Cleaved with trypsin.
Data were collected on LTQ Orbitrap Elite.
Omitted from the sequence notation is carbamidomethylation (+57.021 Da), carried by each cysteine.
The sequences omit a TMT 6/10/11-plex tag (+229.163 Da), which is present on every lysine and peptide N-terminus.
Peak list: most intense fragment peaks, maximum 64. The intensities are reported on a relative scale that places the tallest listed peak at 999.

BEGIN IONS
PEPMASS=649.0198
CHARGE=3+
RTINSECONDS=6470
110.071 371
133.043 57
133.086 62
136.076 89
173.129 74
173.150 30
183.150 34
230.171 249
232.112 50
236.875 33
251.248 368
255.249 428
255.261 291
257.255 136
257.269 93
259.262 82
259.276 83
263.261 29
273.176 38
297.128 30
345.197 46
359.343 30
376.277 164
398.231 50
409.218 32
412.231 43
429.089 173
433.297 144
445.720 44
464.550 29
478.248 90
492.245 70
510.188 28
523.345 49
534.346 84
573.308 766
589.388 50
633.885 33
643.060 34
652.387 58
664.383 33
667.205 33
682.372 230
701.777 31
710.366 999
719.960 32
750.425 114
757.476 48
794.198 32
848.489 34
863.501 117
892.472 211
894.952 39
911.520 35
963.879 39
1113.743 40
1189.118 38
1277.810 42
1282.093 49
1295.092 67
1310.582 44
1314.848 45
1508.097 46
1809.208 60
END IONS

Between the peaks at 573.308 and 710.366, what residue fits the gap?
The spacing of 137.058 matches histidine (H), whose residue mass is 137.059.

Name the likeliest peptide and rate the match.
DLN(deam)HICVISETGK, high

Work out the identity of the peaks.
{"376.277": "y1", "433.297": "y2", "534.346": "y3", "750.425": "y5", "863.501": "y6", "345.197": "b1", "573.308": "b3", "710.366": "b4", "412.231": "b5++", "492.245": "b6++", "682.372": "a4", "110.071": "imm(H)", "133.043": "imm(C(cam))", "230.171": "whole tag"}

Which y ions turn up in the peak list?
y1, y2, y3, y5 and y6.

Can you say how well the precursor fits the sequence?
That is an error of -0.8 ppm, since the calculated m/z is 649.0203.

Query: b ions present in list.
b1, b3, b4, b5 and b6.